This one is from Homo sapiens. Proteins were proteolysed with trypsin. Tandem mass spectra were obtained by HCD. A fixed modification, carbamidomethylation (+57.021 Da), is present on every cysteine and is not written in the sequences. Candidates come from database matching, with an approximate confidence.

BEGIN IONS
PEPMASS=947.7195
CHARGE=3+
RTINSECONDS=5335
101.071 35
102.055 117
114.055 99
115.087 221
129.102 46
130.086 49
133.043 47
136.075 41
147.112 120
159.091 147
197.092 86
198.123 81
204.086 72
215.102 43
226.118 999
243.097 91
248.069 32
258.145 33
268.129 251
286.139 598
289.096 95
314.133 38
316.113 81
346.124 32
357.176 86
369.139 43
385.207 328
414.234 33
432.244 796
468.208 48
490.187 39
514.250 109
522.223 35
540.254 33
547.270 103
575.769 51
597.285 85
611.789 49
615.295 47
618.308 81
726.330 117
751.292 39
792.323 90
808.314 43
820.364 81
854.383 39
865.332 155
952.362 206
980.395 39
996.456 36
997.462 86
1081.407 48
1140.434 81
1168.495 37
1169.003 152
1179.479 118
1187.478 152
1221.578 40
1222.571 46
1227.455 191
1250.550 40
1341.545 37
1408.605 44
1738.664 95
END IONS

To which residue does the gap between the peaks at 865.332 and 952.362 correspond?
The residue matching the gap of 87.030 is serine (S), residue mass 87.032.

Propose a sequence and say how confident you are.
(ac)-ATAVETEACQPTDASWESGGGGDDEMK
Match confidence: 99%

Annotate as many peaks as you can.
101.071: immonium Q, 102.055: immonium E, 114.055: b1, 129.102: y1-H2O, 130.086: y1-NH3, 133.043: immonium C(cam), 147.112: y1, 159.091: immonium W, 197.092: b2-H2O, 215.102: b2, 258.145: a3, 268.129: b3-H2O, 286.139: b3, 314.133: int(PTD), 385.207: b4, 514.250: b5, 522.223: y4, 597.285: b6-H2O, 615.295: b6, 726.330: b7-H2O, 751.292: y7, 808.314: y8, 865.332: y9, 952.362: y10, 1081.407: y11

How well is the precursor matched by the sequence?
The calculated m/z equals 947.7202; accordingly, the error equals -0.8 ppm.

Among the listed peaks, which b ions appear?
b1, b2, b3, b4, b5 and b6.

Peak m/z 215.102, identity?
Identity of m/z 215.102: b2 - the first 2 residues (AT), charge 1+.